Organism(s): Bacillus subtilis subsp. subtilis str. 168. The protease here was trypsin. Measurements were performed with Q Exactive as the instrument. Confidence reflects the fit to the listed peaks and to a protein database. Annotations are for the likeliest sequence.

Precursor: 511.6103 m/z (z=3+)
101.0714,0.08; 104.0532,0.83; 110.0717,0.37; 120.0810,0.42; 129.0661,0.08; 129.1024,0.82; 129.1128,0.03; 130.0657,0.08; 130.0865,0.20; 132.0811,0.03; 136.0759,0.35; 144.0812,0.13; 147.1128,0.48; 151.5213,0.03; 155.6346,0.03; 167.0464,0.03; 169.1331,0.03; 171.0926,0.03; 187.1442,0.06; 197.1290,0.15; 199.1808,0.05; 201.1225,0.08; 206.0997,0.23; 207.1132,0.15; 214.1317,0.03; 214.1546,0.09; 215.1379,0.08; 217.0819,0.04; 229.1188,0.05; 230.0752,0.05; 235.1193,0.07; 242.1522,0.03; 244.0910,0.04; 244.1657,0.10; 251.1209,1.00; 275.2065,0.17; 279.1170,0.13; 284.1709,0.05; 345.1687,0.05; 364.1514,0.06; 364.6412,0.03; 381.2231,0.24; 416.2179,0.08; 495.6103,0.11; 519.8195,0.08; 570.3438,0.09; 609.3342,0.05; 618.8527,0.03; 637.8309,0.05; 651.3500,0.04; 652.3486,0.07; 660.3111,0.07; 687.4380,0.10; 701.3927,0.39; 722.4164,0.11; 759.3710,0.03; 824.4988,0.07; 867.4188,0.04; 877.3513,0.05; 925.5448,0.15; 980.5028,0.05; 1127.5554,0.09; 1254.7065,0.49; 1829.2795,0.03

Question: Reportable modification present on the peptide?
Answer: Nope.

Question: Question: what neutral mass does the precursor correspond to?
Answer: 1531.809 Da, from (m/z − 1.00728) × 3.

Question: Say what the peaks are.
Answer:
| m/z | ion |
|---|---|
| 147.1128 | y1 |
| 275.2065 | y2 |
| 687.4380 | y6 |
| 824.4988 | y7 |
| 925.5448 | y8 |
| 519.8195 | y9(2+) |
| 570.3438 | y10(2+) |
| 1254.7065 | y11 |
| 701.3927 | y12(2+) |
| 279.1170 | b2 |
| 129.1024 | y1-H2O |
| 130.0865 | y1-NH3 |
| 618.8527 | y11-H2O(2+) |
| 251.1209 | a2 |
| 187.1442 | internal TL-CO |
| 197.1290 | internal TL-H2O |
| 215.1379 | internal TL |
| 217.0819 | internal DT |
| 364.1514 | internal FDT |
| 104.0532 | M immonium |
| 110.0717 | H immonium |
| 120.0810 | F immonium |

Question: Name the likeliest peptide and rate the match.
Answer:
#1 MFDTLTHGELLKK | almost certain, 99%

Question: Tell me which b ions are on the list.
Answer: b2.

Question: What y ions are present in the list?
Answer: y1, y2, y6, y7, y8, y9, y10, y11 and y12.